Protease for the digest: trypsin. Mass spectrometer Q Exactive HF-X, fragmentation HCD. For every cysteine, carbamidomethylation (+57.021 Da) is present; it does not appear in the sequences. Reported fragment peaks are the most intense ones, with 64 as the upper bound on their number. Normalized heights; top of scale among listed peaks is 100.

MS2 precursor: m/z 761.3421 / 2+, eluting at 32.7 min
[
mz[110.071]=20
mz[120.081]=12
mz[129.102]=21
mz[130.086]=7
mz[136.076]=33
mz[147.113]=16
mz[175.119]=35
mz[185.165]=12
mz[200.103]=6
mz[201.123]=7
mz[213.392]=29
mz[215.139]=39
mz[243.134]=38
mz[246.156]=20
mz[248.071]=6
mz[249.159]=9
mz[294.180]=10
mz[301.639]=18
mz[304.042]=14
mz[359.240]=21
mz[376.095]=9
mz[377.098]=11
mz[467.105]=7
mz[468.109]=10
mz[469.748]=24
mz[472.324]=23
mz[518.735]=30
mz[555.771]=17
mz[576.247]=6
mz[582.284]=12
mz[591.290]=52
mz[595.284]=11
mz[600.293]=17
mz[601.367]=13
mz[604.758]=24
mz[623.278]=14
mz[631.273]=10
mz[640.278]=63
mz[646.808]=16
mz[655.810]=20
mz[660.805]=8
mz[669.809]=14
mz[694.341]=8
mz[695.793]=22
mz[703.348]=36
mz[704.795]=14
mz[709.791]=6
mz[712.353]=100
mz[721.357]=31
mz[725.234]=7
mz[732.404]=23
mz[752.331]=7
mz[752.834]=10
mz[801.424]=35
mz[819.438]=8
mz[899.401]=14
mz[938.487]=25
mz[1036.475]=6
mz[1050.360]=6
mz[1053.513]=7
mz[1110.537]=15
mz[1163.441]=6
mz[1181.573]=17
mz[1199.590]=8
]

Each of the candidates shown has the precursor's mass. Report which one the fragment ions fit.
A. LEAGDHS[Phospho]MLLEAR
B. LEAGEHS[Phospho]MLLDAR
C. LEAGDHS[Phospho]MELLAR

Choice C (LEAGDHS[Phospho]MELLAR).

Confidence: very high
Fragment ions: 175.12: y1+ +R; 246.16: y2+ +A; 359.24: y3+ +L; 472.32: y4+ +L; 601.37: y5+ +E; 732.40: y6+ +M; 899.40: y7+ +S[Phospho]; 518.74: y8++ +H; 576.25: y9++ +D; 604.76: y10++ +G; 640.28: y11++ +A; 704.80: y12++ +E; 243.13: b2+ +LE; 623.28: b6+; 1050.36: b9+ +S[Phospho]ME; 1163.44: b10+ +L; 801.42: y7-H3PO4+; 938.49: y8-H3PO4+; 469.75: y8-H3PO4++; 1053.51: y9-H3PO4+; 1110.54: y10-H3PO4+; 555.77: y10-H3PO4++; 1181.57: y11-H3PO4+; 591.29: y11-H3PO4++; 631.27: y11-H2O++; 655.81: y12-H3PO4++; 695.79: y12-H2O++; 215.14: a2+; 595.28: a6+; 712.35: precursor-H3PO4++; 752.33: precursor-H2O++; 752.83: precursor-NH3++; 110.07: imm. H